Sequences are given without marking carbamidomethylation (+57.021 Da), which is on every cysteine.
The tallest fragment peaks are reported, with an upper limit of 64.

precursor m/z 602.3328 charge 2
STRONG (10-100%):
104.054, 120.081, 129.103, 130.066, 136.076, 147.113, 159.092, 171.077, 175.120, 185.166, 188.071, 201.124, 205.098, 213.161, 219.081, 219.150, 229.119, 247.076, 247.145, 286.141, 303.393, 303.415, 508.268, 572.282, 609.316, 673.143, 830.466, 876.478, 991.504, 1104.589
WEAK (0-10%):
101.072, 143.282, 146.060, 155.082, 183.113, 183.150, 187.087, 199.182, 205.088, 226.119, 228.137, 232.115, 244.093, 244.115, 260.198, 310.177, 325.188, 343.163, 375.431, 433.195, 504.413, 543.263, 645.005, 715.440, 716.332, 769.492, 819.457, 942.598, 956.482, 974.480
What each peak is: 175.120 y1; 508.268 y3; 609.316 y4; 819.457 y6; 876.478 y7; 991.504 y8; 1104.589 y9; 213.161 b2; 974.480 y8-NH3; 310.177 b3-H2O; 185.166 a2; 286.141 internal-IDG; 120.081 imm(F); 159.092 imm(W)
Peptide candidates:
1. VIDGPITWFR (almost certain)
Modifications: none | Calculated monoisotopic mass: 1202.6448 Da | Matched intensity: 39% | Backbone bonds with an ion: 7 of 9 | Observed mass: 1202.651 Da | Stretches of unproven order: P5-I6, W8-F9

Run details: Sample source (organism): Drosophila melanogaster. Proteolytic enzyme: trypsin. Ion dissociation was performed by HCD.